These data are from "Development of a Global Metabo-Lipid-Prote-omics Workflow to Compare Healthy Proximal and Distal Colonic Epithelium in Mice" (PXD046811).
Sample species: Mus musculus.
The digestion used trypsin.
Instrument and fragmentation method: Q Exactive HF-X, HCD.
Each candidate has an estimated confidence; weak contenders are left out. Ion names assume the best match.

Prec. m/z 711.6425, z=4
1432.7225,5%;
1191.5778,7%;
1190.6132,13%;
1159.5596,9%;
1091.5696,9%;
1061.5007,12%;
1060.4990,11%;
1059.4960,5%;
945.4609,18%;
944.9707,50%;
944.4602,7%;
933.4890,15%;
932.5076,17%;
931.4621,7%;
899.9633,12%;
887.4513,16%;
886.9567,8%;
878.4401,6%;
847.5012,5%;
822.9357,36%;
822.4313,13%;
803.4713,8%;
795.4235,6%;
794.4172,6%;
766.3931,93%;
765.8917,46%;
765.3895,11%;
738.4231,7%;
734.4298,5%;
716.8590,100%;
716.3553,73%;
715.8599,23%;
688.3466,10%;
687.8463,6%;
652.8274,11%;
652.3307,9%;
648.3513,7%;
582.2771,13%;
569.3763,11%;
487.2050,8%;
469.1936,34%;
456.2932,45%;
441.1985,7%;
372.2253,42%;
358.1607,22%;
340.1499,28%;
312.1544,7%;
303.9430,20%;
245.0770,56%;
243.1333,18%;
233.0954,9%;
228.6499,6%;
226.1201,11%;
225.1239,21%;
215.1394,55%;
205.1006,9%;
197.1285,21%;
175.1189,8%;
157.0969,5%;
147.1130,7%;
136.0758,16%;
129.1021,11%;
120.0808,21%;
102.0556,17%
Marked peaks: {"175.1189": "y1+", "456.2932": "y4+", "228.6499": "y4++", "569.3763": "y5+", "803.4713": "y7+", "932.5076": "y8+", "738.4231": "b7+", "899.9633": "b16++", "102.0556": "immonium E", "120.0808": "immonium F", "136.0758": "immonium Y"}
Suggested sequence: LAFHGVLLQGLEDKNYIESFLPALR
ID confidence: 0.90
Calculated monoisotopic mass: 2842.5382 Da | Mass error: +1.0 ppm | Matched intensity: 14% | Backbone bonds with an ion: 7 of 24 | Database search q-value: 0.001 | Source protein: Selenocysteine-specific elongation factor (Eefsec, Q9JHW4) | Residues: 431-455 | Species: Mus musculus | Measured neutral mass: 2842.541 Da | Order not shown by the fragments: L1-L7, L8-Y16, S19-F20, P22-L24
Likely also present: ELDELVGAIEEHFFQPQK, 3+, precursor 710.36. Ions: y1+ 147.1130, b2+ 243.1333, b3+ 358.1607, y3+ 372.2253, b4+ 487.2050, y6+ 794.4172